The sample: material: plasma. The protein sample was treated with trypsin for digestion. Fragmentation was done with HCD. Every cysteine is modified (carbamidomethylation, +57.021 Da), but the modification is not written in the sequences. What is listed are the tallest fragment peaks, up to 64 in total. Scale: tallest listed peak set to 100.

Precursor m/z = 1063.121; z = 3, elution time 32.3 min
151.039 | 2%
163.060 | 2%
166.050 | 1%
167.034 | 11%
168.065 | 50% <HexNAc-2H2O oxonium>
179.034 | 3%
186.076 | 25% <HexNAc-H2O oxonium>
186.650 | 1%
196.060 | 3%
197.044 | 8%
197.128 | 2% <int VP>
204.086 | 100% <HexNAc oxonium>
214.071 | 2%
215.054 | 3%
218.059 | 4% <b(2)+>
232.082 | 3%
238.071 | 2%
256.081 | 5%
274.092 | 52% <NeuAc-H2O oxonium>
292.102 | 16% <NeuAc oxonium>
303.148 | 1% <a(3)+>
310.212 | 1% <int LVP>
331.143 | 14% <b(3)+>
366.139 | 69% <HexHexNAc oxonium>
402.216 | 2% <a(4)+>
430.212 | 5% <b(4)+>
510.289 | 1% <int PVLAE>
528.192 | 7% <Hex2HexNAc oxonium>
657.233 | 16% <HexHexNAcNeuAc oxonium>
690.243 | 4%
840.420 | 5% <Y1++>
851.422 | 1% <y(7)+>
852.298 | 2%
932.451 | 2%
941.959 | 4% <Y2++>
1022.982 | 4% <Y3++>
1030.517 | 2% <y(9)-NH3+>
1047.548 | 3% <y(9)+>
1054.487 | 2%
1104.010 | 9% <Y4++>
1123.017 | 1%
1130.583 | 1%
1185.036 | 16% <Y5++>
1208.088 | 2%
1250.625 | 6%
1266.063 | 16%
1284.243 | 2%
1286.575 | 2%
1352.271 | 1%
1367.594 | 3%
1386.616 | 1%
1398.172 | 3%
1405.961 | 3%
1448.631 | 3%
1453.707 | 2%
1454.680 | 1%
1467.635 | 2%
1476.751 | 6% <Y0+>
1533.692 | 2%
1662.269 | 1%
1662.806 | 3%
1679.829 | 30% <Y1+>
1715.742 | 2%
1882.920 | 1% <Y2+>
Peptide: CGLVPVLAENYNK plus an N-glycan near 1711 Da; its composition is open, probability 0.90
Observed mass: 3186.341 Da